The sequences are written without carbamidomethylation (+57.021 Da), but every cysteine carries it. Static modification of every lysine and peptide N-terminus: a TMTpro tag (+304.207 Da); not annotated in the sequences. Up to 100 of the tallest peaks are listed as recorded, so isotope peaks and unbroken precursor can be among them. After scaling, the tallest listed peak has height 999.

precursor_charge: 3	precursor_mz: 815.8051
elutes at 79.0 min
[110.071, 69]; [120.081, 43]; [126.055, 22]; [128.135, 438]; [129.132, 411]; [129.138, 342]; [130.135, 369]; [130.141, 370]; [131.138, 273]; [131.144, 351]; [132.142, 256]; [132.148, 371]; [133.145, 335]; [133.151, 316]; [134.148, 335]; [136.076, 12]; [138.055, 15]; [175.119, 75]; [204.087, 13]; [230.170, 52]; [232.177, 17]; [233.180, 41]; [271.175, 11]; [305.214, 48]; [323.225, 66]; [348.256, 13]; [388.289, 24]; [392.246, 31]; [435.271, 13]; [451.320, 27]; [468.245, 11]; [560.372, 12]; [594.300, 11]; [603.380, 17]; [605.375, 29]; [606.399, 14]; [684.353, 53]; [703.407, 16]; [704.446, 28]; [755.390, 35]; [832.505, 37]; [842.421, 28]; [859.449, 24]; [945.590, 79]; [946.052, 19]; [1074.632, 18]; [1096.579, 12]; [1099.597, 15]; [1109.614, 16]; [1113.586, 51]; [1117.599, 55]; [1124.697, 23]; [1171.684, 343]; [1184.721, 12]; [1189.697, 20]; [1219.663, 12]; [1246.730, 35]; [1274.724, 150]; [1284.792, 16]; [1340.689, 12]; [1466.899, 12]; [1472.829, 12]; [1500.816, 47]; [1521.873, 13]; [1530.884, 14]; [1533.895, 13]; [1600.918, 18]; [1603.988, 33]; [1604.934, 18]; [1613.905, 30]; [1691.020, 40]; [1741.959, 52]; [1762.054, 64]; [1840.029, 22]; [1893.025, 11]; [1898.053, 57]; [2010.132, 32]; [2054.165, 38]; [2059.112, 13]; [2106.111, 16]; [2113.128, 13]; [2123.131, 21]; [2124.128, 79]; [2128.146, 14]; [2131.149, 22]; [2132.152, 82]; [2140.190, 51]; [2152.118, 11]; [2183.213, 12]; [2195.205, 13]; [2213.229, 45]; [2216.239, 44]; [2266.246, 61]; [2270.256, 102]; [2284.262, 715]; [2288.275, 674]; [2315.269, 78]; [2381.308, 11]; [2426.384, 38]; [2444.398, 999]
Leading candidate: SYEASKPELQVGLFLR, probability 99%
Formula: C100[13C]14H183N23[15N]4O31
Monoisotopic mass: 2444.3924 Da
Precursor error: +0.4 ppm
Intensity explained: 59%
Observed mass: 2444.393 Da
Peptide ends: one end was not made by the enzyme
Order not shown by the fragments: F14-L15
Fragment ions:
imm F 120.081
tag reporter 128.135
tag reporter 129.132
tag reporter 129.138
tag reporter 130.135
tag reporter 130.141
tag reporter 131.138
tag reporter 131.144
tag reporter 132.142
tag reporter 132.148
tag reporter 133.145
tag reporter 133.151
tag reporter 134.148
imm Y 136.076
y1 175.119
y2-17 271.175
whole tag 305.214
b1 392.246
y3 435.271
internal-PELQ 468.245
y5 605.375
b3 684.353
y6 704.446
b4 755.390
y7 832.505
b5 842.421
y8 945.590
y14^2+ 946.052
y9 1074.632
y10 1171.684
a6 1246.730
b6 1274.724
a8 1472.829
b8 1500.816
y11 1603.988
b9 1613.905
y12 1691.020
b10 1741.959
y13 1762.054
b12 1898.053
y15 2054.165
b14-18 2140.190

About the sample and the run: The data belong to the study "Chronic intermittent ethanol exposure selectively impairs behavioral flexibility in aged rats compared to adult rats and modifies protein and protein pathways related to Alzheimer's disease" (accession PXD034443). Taxonomy: Rattus norvegicus. Sample conditions: material: hippocampus; time: aged (70 weeks old at start); tmt mix: ethanol gavage and water gavage rats; fraction: 11. Digested with trypsin. Spectrometer: Q Exactive HF.